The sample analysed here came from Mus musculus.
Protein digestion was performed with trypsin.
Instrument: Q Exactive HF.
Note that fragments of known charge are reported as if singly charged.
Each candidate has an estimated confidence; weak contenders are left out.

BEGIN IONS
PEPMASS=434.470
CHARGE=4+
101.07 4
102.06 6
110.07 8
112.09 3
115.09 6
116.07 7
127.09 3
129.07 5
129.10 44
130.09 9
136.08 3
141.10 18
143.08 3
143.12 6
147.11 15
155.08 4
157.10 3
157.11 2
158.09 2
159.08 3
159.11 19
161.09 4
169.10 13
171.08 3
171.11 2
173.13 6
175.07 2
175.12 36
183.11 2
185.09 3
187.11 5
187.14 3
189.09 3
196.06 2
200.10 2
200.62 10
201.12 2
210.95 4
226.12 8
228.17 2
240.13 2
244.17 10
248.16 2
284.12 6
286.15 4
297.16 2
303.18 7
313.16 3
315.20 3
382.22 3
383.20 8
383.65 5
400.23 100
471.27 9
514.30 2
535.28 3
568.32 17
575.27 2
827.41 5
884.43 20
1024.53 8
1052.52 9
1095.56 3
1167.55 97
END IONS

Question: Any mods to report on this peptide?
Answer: No reportable modification.

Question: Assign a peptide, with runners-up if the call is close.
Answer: RQERQEGPADPAPQR
Reliability: near certain

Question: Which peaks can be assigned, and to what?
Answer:
- Q immonium, 101.07
- E immonium, 102.06
- R-NH3 immonium, 112.09
- int. GP-CO, 127.09
- int. PA-CO, 141.10
- int. GP, 155.08
- y1-H2O, 157.11
- y1-NH3, 158.09
- int. PA, 169.10
- y1, 175.12
- y3^2, 200.62
- int. PQ, 226.12
- int. EGP, 284.12
- y2-NH3, 286.15
- int. APQ, 297.16
- y2, 303.18
- y3-H2O, 382.22
- y3-NH3, 383.20
- y3, 400.23
- y4, 471.27
- y5, 568.32
- b10-H2O^2, 575.27
- b6, 827.41
- b7, 884.43
- a9, 1024.53
- b9, 1052.52
- b10, 1167.55

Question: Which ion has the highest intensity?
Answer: m/z 400.23, ion y3, the last 3 residues (PQR), charge 1+.

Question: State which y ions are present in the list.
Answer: y1, y2, y3, y4 and y5.

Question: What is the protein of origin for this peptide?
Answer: ATP-dependent RNA helicase DDX54 (Ddx54, Q8K4L0), residues 609 to 623.